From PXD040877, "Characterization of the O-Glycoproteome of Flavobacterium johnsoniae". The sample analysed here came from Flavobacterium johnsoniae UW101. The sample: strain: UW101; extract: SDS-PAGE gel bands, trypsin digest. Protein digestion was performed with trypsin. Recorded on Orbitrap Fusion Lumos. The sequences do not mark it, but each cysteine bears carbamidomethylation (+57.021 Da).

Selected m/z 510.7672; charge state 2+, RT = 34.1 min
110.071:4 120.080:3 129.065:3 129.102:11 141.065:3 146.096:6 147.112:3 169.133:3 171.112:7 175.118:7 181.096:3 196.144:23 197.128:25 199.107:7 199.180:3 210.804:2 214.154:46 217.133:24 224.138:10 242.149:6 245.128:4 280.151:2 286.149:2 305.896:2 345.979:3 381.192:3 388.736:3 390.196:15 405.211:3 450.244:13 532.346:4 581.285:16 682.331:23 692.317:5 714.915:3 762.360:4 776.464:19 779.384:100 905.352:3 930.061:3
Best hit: QLPTMFQR 0.99
Modifications: none | Calculated mass: 1019.5222 Da | Error: -2.3 ppm | Share of listed intensity explained: 62% | Cleavages seen: 5 of 7 | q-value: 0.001 | Protein: Glycosyltransferase family 9 (Fjoh_1046, A5FL36) | Organism: Flavobacterium johnsoniae | Neutral mass: 1019.520 Da | Residues whose order the peaks leave open: Q1-L2, F6-Q7
Fragment annotation: y1 (175.118); y3 (450.244); y4 (581.285); y5 (682.331); y6 (779.384); y6 2+ (390.196); b2 (242.149); y2-NH3 (286.149); y6-NH3 (762.360); y6-H2O 2+ (381.192); b2-H2O (224.138); a2 (214.154); int PT-CO (171.112); int PT-H2O (181.096); int PT (199.107); imm(F) (120.080)